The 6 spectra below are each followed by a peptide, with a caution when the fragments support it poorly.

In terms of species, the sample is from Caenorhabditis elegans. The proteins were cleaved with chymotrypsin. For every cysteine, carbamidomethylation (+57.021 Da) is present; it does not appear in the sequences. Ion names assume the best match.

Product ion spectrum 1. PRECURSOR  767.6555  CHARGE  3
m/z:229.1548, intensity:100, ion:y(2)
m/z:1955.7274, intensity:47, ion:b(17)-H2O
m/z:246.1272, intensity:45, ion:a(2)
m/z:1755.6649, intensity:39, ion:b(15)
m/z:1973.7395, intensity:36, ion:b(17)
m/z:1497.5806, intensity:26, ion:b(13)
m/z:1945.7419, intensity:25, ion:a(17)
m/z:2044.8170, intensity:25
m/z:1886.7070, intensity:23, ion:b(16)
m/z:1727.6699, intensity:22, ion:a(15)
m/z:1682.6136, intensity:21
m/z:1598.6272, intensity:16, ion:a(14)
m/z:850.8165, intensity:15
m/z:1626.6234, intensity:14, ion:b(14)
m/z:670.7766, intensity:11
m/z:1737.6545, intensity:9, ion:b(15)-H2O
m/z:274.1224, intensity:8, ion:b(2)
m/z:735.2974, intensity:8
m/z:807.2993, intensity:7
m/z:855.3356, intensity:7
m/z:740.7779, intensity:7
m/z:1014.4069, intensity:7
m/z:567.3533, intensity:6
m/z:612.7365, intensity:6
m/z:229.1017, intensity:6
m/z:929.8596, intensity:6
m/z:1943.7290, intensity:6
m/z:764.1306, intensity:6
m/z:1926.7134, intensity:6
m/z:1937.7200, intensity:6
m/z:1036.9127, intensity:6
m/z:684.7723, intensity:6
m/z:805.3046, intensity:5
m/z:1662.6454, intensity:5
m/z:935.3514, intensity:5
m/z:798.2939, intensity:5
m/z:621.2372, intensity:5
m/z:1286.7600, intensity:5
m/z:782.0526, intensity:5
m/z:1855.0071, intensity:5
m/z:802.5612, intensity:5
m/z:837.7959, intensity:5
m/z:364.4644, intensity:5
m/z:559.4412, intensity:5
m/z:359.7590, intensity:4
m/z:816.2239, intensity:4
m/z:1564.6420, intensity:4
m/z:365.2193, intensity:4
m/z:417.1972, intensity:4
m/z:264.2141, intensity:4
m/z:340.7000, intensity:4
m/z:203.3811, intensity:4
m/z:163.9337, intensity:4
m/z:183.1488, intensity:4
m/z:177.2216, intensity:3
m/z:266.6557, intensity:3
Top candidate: CISGQVNNPCTVEEEMSVPL + a calcium ion in place of two protons (+37.947 Da) (site open) [possible, 40%]
Measured neutral mass: 2299.945 Da

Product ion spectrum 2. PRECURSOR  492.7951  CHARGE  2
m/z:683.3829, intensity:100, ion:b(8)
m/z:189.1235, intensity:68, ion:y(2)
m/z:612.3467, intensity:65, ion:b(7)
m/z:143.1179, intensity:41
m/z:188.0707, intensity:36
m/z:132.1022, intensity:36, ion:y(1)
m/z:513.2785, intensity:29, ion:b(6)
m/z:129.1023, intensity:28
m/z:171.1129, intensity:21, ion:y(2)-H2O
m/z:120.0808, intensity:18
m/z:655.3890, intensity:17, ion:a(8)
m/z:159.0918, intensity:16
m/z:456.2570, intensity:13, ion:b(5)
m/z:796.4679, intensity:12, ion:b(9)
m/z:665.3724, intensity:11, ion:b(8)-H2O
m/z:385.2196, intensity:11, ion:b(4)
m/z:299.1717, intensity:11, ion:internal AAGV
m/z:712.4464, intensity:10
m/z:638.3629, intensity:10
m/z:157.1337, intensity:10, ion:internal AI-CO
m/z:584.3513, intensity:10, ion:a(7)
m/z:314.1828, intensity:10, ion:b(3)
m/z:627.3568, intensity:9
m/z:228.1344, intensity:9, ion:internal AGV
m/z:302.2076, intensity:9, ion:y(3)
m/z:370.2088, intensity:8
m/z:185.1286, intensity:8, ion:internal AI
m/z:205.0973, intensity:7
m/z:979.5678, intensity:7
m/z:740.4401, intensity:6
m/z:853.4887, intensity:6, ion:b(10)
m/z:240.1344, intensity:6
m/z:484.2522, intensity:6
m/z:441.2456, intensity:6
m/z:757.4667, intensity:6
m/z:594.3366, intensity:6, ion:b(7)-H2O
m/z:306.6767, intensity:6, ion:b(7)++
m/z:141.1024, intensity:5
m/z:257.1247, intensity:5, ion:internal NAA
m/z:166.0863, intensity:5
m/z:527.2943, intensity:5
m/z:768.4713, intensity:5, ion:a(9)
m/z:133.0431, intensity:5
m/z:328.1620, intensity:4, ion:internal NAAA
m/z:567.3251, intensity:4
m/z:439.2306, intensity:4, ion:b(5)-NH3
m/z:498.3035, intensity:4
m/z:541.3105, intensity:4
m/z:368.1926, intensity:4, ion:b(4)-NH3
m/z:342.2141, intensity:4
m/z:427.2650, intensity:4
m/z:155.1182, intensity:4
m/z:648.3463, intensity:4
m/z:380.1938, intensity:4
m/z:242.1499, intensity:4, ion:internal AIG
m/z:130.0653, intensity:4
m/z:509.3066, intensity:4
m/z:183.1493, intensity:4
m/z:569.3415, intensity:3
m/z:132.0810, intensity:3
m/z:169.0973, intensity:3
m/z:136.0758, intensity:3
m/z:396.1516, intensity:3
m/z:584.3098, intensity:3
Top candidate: KNAAAGVAIGL [confident, 99%]
Mods: none | Explained intensity: 62% | Taxon: Caenorhabditis elegans | Measured neutral mass: 983.576 Da | Termini: one end was not made by the enzyme

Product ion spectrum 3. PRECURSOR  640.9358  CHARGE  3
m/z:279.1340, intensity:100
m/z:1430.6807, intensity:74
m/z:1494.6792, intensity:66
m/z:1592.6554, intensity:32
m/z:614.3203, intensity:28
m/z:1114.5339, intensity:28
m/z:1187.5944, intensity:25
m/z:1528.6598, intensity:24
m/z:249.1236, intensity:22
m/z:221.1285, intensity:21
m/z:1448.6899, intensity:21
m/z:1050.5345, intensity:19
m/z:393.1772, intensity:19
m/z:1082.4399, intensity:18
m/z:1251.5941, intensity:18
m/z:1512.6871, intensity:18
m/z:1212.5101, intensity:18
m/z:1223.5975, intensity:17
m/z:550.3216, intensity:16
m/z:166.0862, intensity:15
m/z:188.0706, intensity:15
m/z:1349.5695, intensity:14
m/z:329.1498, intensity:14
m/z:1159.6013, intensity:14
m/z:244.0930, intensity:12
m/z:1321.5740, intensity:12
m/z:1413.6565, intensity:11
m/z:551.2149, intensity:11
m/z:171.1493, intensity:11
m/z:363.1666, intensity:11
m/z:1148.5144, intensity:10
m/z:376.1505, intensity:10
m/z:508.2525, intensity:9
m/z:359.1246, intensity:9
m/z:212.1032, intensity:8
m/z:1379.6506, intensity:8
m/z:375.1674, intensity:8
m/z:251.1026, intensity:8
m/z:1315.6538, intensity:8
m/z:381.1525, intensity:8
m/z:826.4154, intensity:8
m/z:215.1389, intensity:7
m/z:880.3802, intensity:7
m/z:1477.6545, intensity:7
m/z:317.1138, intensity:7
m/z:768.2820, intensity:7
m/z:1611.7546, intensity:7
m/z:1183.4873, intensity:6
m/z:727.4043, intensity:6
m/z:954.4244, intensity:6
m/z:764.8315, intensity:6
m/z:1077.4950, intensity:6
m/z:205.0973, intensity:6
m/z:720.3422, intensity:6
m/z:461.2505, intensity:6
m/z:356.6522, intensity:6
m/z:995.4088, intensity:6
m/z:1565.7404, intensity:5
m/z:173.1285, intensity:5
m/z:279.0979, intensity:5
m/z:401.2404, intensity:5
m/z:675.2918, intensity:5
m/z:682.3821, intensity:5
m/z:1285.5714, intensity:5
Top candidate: unassigned
Measured neutral mass: 1919.786 Da

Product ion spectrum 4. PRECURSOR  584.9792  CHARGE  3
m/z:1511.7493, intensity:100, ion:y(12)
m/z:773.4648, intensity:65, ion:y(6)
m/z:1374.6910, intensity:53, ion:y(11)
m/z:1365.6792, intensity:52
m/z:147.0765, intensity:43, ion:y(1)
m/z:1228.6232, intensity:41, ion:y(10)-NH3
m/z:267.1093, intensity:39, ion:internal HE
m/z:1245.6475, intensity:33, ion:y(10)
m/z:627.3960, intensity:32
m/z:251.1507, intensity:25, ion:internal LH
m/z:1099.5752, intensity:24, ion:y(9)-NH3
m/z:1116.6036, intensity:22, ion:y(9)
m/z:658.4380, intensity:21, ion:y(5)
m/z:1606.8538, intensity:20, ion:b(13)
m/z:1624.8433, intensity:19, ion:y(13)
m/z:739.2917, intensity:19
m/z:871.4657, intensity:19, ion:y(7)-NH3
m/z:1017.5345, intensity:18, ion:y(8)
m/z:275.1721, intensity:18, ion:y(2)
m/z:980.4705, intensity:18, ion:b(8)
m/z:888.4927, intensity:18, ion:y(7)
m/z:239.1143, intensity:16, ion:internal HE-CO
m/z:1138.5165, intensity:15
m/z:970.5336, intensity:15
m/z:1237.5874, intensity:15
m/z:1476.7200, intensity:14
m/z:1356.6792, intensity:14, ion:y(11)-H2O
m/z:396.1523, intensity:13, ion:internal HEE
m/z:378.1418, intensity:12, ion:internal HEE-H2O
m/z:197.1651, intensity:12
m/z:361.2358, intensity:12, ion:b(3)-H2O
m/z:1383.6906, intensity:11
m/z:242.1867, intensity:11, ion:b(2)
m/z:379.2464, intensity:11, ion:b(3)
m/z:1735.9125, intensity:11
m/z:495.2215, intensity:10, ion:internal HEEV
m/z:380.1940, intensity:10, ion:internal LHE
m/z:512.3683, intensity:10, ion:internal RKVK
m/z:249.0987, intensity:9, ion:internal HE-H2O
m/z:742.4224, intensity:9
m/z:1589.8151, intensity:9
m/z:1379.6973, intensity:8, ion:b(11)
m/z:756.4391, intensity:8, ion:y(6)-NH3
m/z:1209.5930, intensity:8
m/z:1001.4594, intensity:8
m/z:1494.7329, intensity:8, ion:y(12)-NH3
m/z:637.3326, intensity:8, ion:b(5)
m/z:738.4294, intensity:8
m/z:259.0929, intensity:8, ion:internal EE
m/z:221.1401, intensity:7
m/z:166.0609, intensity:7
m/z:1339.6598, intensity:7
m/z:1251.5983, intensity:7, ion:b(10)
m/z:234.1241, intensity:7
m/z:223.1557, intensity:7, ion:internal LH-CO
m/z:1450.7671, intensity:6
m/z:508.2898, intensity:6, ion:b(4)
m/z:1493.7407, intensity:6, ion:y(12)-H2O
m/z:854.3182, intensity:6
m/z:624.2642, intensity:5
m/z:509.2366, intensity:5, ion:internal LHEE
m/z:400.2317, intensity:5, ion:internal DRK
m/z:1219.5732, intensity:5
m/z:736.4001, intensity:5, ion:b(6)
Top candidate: KLHEEVEDDRKVKQ [confident, 99%]
Mods: none | Explained intensity: 74% | Taxon: Caenorhabditis elegans | Measured neutral mass: 1751.916 Da | Termini: one end was not made by the enzyme

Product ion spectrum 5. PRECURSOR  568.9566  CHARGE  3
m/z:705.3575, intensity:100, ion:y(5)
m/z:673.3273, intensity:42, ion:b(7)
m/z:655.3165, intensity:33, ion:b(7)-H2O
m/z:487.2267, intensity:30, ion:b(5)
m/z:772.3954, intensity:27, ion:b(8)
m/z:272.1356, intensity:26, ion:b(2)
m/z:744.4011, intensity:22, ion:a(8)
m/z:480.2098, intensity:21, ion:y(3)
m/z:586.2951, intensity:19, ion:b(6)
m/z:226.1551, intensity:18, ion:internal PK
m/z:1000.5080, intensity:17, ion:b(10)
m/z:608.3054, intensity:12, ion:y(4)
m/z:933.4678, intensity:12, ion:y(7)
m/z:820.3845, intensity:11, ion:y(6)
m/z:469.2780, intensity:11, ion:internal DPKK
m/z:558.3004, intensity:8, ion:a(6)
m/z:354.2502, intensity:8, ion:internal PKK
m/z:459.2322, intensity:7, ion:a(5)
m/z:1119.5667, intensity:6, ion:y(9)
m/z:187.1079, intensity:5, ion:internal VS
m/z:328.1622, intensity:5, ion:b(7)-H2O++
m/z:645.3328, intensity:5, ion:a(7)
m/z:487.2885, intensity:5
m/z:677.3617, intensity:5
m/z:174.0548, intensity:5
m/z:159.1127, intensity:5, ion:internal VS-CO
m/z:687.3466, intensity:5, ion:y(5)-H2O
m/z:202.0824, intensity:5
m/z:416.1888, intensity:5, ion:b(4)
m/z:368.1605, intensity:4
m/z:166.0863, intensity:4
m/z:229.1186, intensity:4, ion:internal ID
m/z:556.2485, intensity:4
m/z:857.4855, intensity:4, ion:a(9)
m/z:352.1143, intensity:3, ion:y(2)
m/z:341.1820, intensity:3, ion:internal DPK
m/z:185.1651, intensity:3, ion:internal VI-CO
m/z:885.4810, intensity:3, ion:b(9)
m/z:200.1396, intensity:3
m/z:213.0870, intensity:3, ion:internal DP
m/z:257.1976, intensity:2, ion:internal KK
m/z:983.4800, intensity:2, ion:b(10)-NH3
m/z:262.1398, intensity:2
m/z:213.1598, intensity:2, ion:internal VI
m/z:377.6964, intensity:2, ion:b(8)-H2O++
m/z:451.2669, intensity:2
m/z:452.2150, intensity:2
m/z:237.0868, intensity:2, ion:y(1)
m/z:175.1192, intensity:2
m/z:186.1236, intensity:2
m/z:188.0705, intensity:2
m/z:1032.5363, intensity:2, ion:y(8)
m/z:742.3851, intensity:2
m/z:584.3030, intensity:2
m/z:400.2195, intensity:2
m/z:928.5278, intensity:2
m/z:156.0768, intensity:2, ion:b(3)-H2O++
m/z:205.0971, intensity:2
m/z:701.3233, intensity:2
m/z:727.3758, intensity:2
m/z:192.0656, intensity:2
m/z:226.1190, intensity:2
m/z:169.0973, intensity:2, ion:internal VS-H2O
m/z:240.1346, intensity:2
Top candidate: RDGSAVSVIDPKKDW(diox) [probable, 85%]
Mods: dioxidation on W15 | Explained intensity: 88% | Taxon: Caenorhabditis elegans | Measured neutral mass: 1703.848 Da

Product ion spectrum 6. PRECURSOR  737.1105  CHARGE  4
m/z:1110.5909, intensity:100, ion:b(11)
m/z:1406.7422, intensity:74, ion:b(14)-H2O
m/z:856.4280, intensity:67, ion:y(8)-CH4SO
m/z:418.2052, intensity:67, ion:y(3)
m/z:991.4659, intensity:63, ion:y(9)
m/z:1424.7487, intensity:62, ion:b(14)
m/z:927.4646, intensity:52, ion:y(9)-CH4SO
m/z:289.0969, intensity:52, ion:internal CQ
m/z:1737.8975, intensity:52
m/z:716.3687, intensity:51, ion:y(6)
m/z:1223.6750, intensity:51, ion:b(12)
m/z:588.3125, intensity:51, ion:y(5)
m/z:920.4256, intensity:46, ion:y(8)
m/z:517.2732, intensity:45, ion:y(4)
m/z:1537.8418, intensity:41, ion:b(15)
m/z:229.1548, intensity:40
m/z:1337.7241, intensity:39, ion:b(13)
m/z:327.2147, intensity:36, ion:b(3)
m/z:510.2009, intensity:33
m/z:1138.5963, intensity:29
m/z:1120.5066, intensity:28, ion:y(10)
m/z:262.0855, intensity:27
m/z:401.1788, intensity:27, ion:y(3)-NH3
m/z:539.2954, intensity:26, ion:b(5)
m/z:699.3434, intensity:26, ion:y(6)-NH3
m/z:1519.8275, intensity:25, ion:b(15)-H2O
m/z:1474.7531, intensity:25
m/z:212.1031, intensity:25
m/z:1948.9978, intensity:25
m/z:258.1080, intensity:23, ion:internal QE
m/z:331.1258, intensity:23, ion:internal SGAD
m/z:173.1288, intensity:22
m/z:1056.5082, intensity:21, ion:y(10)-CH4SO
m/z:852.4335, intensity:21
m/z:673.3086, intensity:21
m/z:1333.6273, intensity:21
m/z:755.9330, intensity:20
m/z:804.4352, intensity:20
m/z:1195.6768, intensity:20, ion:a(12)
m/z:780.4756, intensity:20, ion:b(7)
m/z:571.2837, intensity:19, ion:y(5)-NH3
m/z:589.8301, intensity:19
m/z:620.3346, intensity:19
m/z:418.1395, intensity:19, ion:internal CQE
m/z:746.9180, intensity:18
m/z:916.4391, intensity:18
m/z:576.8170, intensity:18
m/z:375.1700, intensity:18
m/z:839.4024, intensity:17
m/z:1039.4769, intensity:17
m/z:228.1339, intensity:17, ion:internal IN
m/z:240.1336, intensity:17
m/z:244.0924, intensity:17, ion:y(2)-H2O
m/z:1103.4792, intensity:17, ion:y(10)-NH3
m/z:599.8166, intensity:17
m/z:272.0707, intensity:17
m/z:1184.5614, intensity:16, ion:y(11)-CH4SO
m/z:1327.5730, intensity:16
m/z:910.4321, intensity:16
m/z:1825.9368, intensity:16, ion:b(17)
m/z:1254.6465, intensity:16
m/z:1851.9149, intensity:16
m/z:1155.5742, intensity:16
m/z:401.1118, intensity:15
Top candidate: VARPDKISGADINSICQEAGM(ox)QAVREN [confident, 99%]
Mods: oxidation on M21 | Explained intensity: 65% | Taxon: Caenorhabditis elegans | Measured neutral mass: 2944.413 Da | Termini: one end was not made by the enzyme